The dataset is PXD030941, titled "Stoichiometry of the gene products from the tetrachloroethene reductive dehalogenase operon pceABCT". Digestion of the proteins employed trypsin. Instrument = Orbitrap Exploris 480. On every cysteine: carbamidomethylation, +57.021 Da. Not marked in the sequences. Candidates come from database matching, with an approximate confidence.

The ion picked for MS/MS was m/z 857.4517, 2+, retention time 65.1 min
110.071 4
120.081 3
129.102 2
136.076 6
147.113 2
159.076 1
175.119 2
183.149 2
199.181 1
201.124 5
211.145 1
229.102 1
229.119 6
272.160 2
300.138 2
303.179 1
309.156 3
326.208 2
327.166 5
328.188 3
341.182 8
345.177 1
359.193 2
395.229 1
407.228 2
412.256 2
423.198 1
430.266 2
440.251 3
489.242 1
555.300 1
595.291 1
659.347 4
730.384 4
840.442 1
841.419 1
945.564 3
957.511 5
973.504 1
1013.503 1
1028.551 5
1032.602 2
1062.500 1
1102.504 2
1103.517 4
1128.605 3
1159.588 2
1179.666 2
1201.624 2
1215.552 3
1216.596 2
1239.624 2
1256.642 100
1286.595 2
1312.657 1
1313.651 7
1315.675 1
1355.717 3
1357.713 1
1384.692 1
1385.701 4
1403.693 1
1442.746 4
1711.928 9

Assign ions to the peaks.
1256.642 is y13+, 341.182 is b4-H2O+, 201.124 is IS internal, 1028.551 is y11+, 957.511 is y10+, 730.384 is y8+, 659.347 is y7+, 1442.746 is y15+, 440.251 is b5-H2O+, 1355.717 is y14+, 1159.588 is y12+, 359.193 is b4+, 1239.624 is y13-NH3+, 272.160 is b3+, 300.138 is PMA internal, 175.119 is y1+, 489.242 is y5+, 841.419 is y9-NH3+, 159.076 is b2+, 229.102 is PM internal, 303.179 is y3+

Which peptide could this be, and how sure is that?
TGISVPMAVQAGLGEAGR (confidence 99%)

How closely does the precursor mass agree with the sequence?
Calculated m/z 857.4513 implies an error of +0.5 ppm.

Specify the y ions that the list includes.
y1, y3, y5, y7, y8, y10, y11, y12, y13, y14 and y15.

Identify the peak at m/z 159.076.
The ion b2+ accounts for m/z 159.076: the first 2 residues (TG), charge 1+.

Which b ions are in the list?
b2, b3 and b4.